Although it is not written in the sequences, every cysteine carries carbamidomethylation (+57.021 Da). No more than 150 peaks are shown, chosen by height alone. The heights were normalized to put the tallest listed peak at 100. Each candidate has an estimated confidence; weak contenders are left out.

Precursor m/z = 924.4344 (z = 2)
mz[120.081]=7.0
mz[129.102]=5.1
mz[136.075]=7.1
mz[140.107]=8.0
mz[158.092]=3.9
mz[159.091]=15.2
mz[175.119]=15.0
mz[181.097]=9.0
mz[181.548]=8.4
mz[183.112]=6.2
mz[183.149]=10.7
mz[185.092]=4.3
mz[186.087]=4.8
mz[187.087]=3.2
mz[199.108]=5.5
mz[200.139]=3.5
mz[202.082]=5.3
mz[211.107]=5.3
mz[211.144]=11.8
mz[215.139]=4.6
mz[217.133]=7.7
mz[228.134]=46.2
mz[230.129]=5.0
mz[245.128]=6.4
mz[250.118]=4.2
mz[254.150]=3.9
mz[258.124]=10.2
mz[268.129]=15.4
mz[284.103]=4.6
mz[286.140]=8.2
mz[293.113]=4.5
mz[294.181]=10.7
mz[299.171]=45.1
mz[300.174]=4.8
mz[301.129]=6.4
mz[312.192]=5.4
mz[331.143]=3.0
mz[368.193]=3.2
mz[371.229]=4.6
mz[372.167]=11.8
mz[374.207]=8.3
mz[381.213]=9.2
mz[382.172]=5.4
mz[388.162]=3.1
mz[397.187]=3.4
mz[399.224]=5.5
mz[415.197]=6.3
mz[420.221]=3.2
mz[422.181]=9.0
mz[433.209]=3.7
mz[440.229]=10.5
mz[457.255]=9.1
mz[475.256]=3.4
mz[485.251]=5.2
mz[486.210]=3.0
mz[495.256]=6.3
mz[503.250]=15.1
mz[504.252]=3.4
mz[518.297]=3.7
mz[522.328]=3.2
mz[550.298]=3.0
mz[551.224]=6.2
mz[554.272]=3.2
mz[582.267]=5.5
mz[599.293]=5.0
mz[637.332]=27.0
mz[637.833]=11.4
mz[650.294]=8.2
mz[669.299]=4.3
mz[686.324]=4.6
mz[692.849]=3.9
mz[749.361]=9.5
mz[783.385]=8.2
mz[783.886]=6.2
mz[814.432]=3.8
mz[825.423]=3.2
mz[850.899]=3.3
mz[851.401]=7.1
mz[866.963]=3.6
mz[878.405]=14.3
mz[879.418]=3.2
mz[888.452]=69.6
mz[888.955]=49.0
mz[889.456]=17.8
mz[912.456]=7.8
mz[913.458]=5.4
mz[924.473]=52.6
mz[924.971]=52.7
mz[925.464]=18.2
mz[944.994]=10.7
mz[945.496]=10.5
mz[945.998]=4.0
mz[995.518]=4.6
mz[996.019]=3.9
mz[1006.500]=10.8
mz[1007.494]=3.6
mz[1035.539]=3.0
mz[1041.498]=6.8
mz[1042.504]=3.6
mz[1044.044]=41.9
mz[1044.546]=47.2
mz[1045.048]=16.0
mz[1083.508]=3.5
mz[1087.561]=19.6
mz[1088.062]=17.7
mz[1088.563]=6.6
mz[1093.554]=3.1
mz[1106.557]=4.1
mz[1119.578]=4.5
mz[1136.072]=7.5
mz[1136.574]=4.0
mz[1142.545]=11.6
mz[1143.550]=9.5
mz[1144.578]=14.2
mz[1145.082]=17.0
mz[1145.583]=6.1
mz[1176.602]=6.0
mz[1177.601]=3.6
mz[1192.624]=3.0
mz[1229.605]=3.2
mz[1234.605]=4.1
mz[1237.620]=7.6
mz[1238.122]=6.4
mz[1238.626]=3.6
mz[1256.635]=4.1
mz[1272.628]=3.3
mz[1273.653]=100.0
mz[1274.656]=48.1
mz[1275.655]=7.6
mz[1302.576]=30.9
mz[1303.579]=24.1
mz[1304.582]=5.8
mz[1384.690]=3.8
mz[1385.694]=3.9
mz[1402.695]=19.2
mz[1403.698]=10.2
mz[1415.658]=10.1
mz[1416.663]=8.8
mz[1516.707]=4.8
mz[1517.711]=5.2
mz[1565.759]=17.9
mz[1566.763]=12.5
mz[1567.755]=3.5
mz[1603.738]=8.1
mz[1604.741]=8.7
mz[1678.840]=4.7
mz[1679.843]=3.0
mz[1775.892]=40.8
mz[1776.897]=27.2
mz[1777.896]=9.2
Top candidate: FPSTICTESFQFLDR (confidence 90%)
Calculated monoisotopic mass: 1846.8560 Da
Mass error: -0.9 ppm
Intensity explained: 13%
Bonds covered: 11 of 14
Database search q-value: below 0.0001
Identified fragments: y1 175.119, y4 550.298, y6 825.423, y7 912.456, y8 1041.498, y9 1142.545, y10 1302.576, y11 1415.658, y12 1516.707, y13 1603.738, y14^2+ 850.899, b2 245.128, b4 433.209, y1-NH3 158.092, b4-H2O 415.197, a2 217.133, imm(F) 120.081, y7 isotope 913.458, y8 isotope 1042.504, y9 isotope 1143.550, y10 isotope 1303.579, y10 2nd isotope 1304.582, y11 isotope 1416.663, y12 isotope 1517.711, y13 isotope 1604.741
Probable second peptide in the scan: INAWNSPTLPIYEPGLKEVVESCR/3 at m/z 924.80, with b2 228.134, b3 299.171, y3 422.181, b4 485.251, y4 551.224, b5 599.293, y5 650.294, b6 686.324, y6 749.361, y7 878.405, y8 1006.500, y9 1119.578, y10 1176.602, y11 1273.653, y12 1402.695, y13 1565.759, y14 1678.840, y15 1775.892

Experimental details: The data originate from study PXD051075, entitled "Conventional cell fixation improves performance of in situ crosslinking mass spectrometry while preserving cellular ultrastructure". The study's record names Escherichia coli and Homo sapiens. Conditions of this sample: strain: A549; material: cells; treatment: 4% formaldehyde fixation; dose: 1 mM labeling reagent; time: 30 min labeling; medium: Ham's F-12K with 10% FBS. Protease used: trypsin. Data were collected with HCD fragmentation on Orbitrap Eclipse.